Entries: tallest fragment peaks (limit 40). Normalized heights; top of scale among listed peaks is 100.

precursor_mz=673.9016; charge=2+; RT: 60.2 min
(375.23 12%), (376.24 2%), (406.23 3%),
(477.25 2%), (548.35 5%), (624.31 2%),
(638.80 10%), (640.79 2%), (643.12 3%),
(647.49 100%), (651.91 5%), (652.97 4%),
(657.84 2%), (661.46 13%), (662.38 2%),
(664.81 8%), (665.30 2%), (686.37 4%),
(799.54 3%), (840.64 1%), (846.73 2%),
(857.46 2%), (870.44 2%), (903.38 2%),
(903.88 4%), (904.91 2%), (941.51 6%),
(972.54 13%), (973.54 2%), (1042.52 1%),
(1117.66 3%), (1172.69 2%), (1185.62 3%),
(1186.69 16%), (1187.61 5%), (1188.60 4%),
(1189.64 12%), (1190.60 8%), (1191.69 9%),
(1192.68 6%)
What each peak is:
y3 +TVR: 375.23
y6 +PVD: 686.37
y7 +L: 799.54
y8 +A: 870.44
y9 +A: 941.51
b1 +[+304.2071]-T: 406.23
b2 +A: 477.25
b3 +A: 548.35
b4 +L: 661.46
b6 +PV: 857.46
b7 +D: 972.54
b9 +TV: 1172.69
precursor-18^2: 664.81
y3+i: 376.24
b4+i: 662.38
b7+i: 973.54
Sequence: [+304.2071]-TAALPVDTVR
Confidence: 99%
Modifications: a TMTpro tag on the N-terminus | Calculated mass: 1345.7890 Da | Error: -0.3 ppm | Intensity explained: 28% | Source protein: 5-oxoprolinase (KY5_1131c, A0A291Q354) | Protein positions: 68-77 | Taxon: Streptomyces formicae | Measured neutral mass: 1345.789 Da | Residues whose order the peaks leave open: P5-V6, T8-V9

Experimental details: Organism of origin: Streptomyces formicae. Sample details: material: whole-cell biomass; medium: SFM agar; time: 5 days growth. The peptides result from digestion with trypsin. The peptide ions were fragmented by CID; the mass spectrometer was Orbitrap Eclipse. Fragment masses are of low resolution, good to about 0.5 m/z.